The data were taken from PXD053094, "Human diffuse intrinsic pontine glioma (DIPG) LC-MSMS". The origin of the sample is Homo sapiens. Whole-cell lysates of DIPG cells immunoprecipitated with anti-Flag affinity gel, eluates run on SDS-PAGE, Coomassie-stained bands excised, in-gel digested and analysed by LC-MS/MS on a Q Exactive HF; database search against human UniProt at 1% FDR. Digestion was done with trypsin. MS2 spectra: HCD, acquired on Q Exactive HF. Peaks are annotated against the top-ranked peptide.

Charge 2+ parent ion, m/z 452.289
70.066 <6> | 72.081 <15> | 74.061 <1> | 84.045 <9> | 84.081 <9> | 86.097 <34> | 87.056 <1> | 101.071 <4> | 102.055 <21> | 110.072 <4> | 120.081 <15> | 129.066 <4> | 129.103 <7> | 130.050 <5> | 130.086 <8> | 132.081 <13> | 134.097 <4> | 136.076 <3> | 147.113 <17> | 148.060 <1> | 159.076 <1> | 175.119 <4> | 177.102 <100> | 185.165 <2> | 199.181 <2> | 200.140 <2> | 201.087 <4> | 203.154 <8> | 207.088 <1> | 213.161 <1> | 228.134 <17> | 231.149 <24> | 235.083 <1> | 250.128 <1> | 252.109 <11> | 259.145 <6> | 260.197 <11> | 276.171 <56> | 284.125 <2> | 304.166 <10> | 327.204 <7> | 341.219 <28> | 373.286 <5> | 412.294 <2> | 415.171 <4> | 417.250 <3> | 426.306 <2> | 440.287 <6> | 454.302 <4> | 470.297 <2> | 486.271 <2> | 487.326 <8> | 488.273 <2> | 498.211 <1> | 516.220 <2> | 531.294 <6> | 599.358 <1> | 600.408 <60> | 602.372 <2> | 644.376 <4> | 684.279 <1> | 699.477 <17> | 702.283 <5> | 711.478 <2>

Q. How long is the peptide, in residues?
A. 7 residues.

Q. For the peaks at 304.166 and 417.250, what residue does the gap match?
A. The difference is 113.084, which corresponds to leucine or isoleucine (L/I), residue mass 113.084.

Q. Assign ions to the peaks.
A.
- immonium V, 72.081
- immonium K-NH3, 84.081
- immonium L/I, 86.097
- immonium N, 87.056
- immonium F, 120.081
- y(1)-H2O, 129.103
- y(1)-NH3, 130.086
- y(1), 147.113
- a(1), 177.102
- internal VL-CO, 185.165
- internal LN-CO, 200.140
- internal VL, 213.161
- internal LN, 228.134
- y(2), 260.197
- a(2), 276.171
- b(2), 304.166
- internal VLN, 327.204
- internal LNL, 341.219
- b(3), 417.250
- internal VLNL, 440.287
- internal LNLI, 454.302
- y(4)-NH3, 470.297
- y(4), 487.326
- b(4), 531.294
- y(5), 600.408
- b(5), 644.376
- y(6), 699.477

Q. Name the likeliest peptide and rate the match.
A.
1) [+57.0215]-FVLNLIK: fairly high, 90%

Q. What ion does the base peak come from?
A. m/z 177.102 is due to a(1), that is, the first residue (F), charge 1+, minus CO.

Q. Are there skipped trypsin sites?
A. Missed cleavages: none.